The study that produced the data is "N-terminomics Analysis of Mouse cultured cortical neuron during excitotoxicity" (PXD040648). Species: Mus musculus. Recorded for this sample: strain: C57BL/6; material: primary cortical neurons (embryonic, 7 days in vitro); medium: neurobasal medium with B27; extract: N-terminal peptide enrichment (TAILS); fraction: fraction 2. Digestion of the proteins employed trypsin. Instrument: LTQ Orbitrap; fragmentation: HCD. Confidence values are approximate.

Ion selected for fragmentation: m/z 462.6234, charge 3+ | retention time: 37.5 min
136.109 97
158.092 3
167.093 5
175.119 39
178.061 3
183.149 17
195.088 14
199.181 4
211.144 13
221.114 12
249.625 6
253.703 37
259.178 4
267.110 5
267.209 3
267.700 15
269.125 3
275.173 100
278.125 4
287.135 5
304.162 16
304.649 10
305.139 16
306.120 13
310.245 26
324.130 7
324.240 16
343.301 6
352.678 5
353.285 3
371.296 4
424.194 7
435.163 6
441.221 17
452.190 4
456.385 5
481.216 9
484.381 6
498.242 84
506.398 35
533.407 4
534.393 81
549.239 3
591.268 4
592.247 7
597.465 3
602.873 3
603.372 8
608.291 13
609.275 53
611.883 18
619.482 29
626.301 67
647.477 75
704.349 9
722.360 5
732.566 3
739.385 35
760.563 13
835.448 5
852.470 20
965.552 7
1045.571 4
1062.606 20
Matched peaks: 136.109 [a1], 158.092 [y1-NH3], 167.093 [internal GH-CO], 175.119 [y1], 183.149 [internal PI-CO], 195.088 [internal GH], 211.144 [internal PI], 221.114 [y3++], 249.625 [y4++], 267.110 [internal HE], 267.700 [b4++], 287.135 [y2-NH3], 304.162 [y2], 304.649 [y5-H2O++], 305.139 [y5-NH3++], 306.120 [internal GHE-H2O], 324.130 [internal GHE], 324.240 [b5++], 371.296 [internal K[Dimethyl:2H(4)]PI], 424.194 [y3-NH3], 441.221 [y3], 452.190 [internal QGHE], 481.216 [y4-NH3], 484.381 [internal K[Dimethyl:2H(4)]PIL], 498.242 [y4], 506.398 [a4], 534.393 [b4], 602.873 [y10-H2O++], 603.372 [y10-NH3++], 608.291 [y5-H2O], 609.275 [y5-NH3], 611.883 [y10++], 619.482 [a5], 626.301 [y5], 647.477 [b5], 722.360 [y6-NH3], 732.566 [a6], 739.385 [y6], 760.563 [b6], 835.448 [y7-NH3], 852.470 [y7], 965.552 [y8], 1045.571 [y9-NH3], 1062.606 [y9]
Match: [Dimethyl:2H(4)]-MK[Dimethyl:2H(4)]PILLQGHER
Confidence: 0.90
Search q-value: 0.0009
Protein: Eukaryotic translation initiation factor 3 subunit I (Eif3i, Q9QZD9)
Protein's organism: Mus musculus
Order not fixed by the main ion series: none